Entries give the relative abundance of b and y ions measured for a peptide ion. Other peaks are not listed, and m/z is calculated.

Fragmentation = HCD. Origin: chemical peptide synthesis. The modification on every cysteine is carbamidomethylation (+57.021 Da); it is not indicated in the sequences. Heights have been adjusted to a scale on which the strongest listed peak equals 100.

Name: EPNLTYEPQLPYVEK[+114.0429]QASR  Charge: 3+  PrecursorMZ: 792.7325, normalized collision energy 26
175.119, 3 [y1]; 227.103, 1 [b2]
262.151, 5 [y2]; 333.188, 5 [y3]
341.146, 2 [b3]; 416.717, 2 [y6^2]
454.230, 4 [b4]; 461.247, 7 [y4]
466.251, 4 [y7^2]; 547.783, 1 [y8^2]
555.277, 3 [b5]; 596.309, 86 [y9^2]
652.852, 15 [y10^2]; 703.385, 9 [y5]
718.341, 5 [b6]; 765.407, 100 [y12^2]
829.928, 15 [y13^2]; 832.427, 20 [y6]
847.383, 24 [b7]; 911.460, 25 [y14^2]
931.496, 16 [y7]; 944.436, 2 [b8]
961.984, 28 [y15^2]; 1018.526, 5 [y16^2]
1072.495, 17 [b9]; 1075.547, 2 [y17^2]
1094.559, 9 [y8]; 1185.579, 12 [b10]
1191.612, 92 [y9]; 1304.696, 8 [y10]
1529.807, 5 [y12]

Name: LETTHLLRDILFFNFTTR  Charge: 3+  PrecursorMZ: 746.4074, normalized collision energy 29
175.119, 14 [y1]; 243.134, 62 [b2]
377.214, 10 [y3]; 524.283, 10 [y4]
540.296, 45 [b9^2]; 582.288, 7 [b5]
596.838, 31 [b10^2]; 638.326, 48 [y5]
653.380, 38 [b11^2]; 695.372, 10 [b6]
715.383, 14 [y11^2]; 726.914, 21 [b12^2]
771.925, 34 [y12^2]; 785.394, 55 [y6]
828.467, 41 [y13^2]; 896.996, 45 [y14^2]
932.462, 66 [y7]; 947.520, 24 [y15^2]
998.044, 100 [y16^2]; 1045.547, 21 [y8]
1062.565, 28 [y17^2]; 1305.753, 10 [b11]

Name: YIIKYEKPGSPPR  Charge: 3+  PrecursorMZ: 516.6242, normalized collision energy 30
175.119, 4 [y1]; 185.116, 1 [y3^2]
272.172, 2 [y2]; 277.155, 58 [b2]
305.669, 95 [y6^2]; 369.224, 20 [y3]
369.716, 12 [y7^2]; 390.239, 6 [b3]
434.238, 3 [y8^2]; 456.257, 12 [y4]
469.771, 2 [b7^2]; 513.278, 39 [y5]
515.769, 54 [y9^2]; 579.817, 72 [y10^2]
610.331, 98 [y6]; 636.359, 100 [y11^2]
681.397, 5 [b5]; 692.901, 10 [y12^2]
738.426, 7 [y7]; 810.440, 9 [b6]
867.468, 6 [y8]; 938.535, 5 [b7]
1030.532, 10 [y9]

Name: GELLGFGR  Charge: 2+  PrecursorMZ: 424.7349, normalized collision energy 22
187.071, 29 [b2]; 232.140, 3 [y2]
275.161, 2 [y5^2]; 300.155, 49 [b3]
331.703, 13 [y6^2]; 379.209, 7 [y3]
413.239, 7 [b4]; 436.230, 100 [y4]
549.314, 57 [y5]; 662.398, 29 [y6]

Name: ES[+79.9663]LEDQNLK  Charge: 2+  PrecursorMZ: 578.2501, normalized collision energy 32
147.113, 28 [y1]; 260.197, 14 [y2]
297.048, 5 [b2]; 374.240, 22 [y3]
502.298, 27 [y4]; 617.325, 100 [y5]
746.368, 96 [y6]; 859.452, 11 [y7]

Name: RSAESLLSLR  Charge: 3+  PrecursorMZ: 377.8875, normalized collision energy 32
158.092, 10 [b3^2]; 175.119, 50 [y1]
244.140, 3 [b2]; 244.663, 2 [y4^2]
288.203, 14 [y2]; 315.178, 19 [b3]
375.235, 100 [y3]; 444.220, 40 [b4]
488.319, 99 [y4]; 531.252, 81 [b5]
601.403, 7 [y5]; 644.336, 32 [b6]
688.435, 5 [y6]

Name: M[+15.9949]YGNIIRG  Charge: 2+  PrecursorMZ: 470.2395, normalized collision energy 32
232.140, 15 [y2]; 311.106, 9 [b2]
345.224, 24 [y3]; 368.127, 4 [b3]
458.309, 14 [y4]; 482.170, 1 [b4]
572.352, 23 [y5]; 595.254, 1 [b5]
629.373, 100 [y6]; 792.436, 29 [y7]

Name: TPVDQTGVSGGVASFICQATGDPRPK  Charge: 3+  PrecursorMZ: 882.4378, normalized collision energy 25
199.108, 7 [b2]; 298.176, 11 [b3]
413.203, 11 [b4]; 497.319, 100 [y4]
541.262, 11 [b5]; 565.275, 4 [y10^2]
642.309, 7 [b6]; 669.368, 4 [y6]
770.416, 7 [y7]; 798.399, 11 [b8]
841.453, 7 [y8]; 880.941, 7 [y17^2]
924.457, 21 [y18^2]; 969.511, 4 [y9]
973.991, 4 [y19^2]; 1002.502, 21 [y20^2]
1053.026, 18 [y21^2]; 1098.543, 4 [b12]
1117.055, 7 [y22^2]; 1129.542, 7 [y10]
1174.569, 18 [y23^2]; 1224.103, 7 [y24^2]
1516.764, 4 [b16]

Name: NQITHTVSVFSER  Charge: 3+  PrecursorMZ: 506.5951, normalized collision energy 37
175.119, 32 [y1]; 243.109, 21 [b2]
269.635, 7 [y4^2]; 297.653, 2 [b5^2]
304.162, 7 [y2]; 348.177, 3 [b6^2]
356.193, 4 [b3]; 391.194, 52 [y3]
457.241, 1 [b4]; 531.272, 12 [y9^2]
538.262, 100 [y4]; 581.796, 4 [y10^2]
594.299, 3 [b5]; 637.330, 26 [y5]
638.338, 10 [y11^2]; 695.347, 4 [b6]
724.362, 83 [y6]; 823.431, 35 [y7]
881.448, 2 [b8]; 924.479, 45 [y8]
1061.537, 5 [y9]; 1162.585, 3 [y10]

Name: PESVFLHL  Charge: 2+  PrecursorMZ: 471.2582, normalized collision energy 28
132.102, 4 [y1]; 227.103, 68 [b2]
269.161, 100 [y2]; 314.135, 19 [b3]
382.245, 19 [y3]; 405.711, 38 [b7^2]
413.203, 9 [b4]; 529.313, 25 [y4]
560.271, 15 [b5]; 628.382, 11 [y5]
673.356, 22 [b6]; 715.414, 94 [y6]
810.414, 2 [b7]; 844.456, 61 [y7]

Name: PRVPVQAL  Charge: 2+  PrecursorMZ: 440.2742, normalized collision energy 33
132.102, 60 [y1]; 203.139, 30 [y2]
225.645, 20 [b4^2]; 254.161, 20 [b2]
275.179, 18 [b5^2]; 331.198, 3 [y3]
339.208, 20 [b6^2]; 353.230, 30 [b3]
450.282, 4 [b4]; 549.351, 100 [b5]
677.409, 64 [b6]; 748.446, 17 [b7]